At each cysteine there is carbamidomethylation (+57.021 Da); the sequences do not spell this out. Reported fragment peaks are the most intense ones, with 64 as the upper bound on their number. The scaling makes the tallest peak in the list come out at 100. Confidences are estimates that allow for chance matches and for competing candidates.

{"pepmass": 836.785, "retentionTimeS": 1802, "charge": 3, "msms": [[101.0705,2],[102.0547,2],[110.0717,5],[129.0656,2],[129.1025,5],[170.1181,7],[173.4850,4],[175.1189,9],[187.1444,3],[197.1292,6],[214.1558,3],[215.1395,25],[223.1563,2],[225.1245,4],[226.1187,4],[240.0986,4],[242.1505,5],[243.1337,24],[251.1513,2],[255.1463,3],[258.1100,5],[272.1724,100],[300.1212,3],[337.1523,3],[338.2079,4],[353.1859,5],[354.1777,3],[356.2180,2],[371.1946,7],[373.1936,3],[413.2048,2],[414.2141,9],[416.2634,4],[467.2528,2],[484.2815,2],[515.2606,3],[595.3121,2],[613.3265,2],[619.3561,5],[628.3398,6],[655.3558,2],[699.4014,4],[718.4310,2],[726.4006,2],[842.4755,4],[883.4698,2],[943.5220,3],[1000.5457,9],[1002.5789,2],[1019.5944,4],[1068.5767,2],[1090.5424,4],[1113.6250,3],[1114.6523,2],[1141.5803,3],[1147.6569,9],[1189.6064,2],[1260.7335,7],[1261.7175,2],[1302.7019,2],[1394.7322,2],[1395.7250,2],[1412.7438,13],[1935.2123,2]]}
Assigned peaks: 175.1189 [y1+ +R] | 272.1724 [y2+ +P] | 515.2606 [y4+ +QD] | 628.3398 [y5+ +L] | 842.4755 [y6+ +K[hydroxyisobutyryl]] | 943.5220 [y7+ +T] | 1000.5457 [y8+ +G] | 1113.6250 [y9+ +L] | 1412.7438 [y12+ +PSD] | 243.1337 [b2+ +EL] | 356.2180 [b3+ +I] | 613.3265 [b5+ +EQ] | 726.4006 [b6+ +L] | 1395.7250 [b12+] | 255.1463 [y2-NH3+] | 1394.7322 [y12-H2O+] | 883.4698 [y15-NH3++] | 225.1245 [b2-H2O+] | 338.2079 [b3-H2O+] | 467.2528 [b4-H2O+] | 595.3121 [b5-H2O+] | 102.0547 [a1+] | 215.1395 [a2+] | 214.1558 [internal QL-CO] | 240.0986 [internal EQ-H2O] | 242.1505 [internal QL] | 258.1100 [internal EQ] | 300.1212 [internal PSD] | 371.1946 [internal IEQ] | 413.2048 [internal PSDL] | 101.0705 [Q immonium]
Candidates:
#1 ELIEQLQNKPSDLGTK[hydroxyisobutyryl]LQDPR (0.90)
Mods: hydroxyisobutyrylation on K16
Molecular formula: C108H182N30O38
Share of listed intensity explained: 68%
Cleavages seen: 13 of 20
Taxon: Mus musculus
Precursor neutral mass: 2507.333 Da
Residues whose order the peaks leave open: E1-L2, E4-Q5, Q7-K9, P10-D12, Q18-D19

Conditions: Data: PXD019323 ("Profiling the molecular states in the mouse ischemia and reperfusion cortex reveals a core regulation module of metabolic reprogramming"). The sample was sourced from Mus musculus. Enzyme used for proteolysis: trypsin. Setup: Q Exactive Plus, HCD.